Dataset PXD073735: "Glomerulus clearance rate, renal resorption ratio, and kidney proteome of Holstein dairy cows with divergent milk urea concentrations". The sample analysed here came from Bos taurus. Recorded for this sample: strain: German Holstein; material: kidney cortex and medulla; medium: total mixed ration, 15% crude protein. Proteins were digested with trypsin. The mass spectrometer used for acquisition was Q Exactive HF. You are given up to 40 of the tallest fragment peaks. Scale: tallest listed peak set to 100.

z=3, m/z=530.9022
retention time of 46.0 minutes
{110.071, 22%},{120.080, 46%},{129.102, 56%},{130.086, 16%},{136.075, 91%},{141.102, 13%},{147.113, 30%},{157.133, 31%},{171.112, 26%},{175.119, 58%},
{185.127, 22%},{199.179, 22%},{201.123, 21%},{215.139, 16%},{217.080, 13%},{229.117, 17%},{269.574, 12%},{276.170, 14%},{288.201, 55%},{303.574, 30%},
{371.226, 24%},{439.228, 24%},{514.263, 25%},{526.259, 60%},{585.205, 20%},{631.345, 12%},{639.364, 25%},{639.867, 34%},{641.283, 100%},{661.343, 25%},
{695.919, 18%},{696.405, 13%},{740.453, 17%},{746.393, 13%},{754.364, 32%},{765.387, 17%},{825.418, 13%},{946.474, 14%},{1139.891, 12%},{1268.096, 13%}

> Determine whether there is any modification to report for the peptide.
Yes. To be listed: deamidation on N9.

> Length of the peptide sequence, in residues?
Peptide length = 13 residues.

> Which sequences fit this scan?
EEQDTYALN[Deamidated]SYTR - 0.99

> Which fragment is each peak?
{"y1": 175.119, "y2": 276.170, "y3": 439.228, "y4": 526.259, "y5": 641.283, "y6": 754.364, "y7": 825.418, "b5-H2O": 585.205, "Y immonium": 136.075}

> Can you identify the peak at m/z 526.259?
At m/z 526.259 the ion is y4, which denotes the last 4 residues (SYTR), charge 1+.

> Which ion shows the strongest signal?
The peak at m/z 641.283 is assigned to y5, which represents the last 5 residues (NSYTR), charge 1+.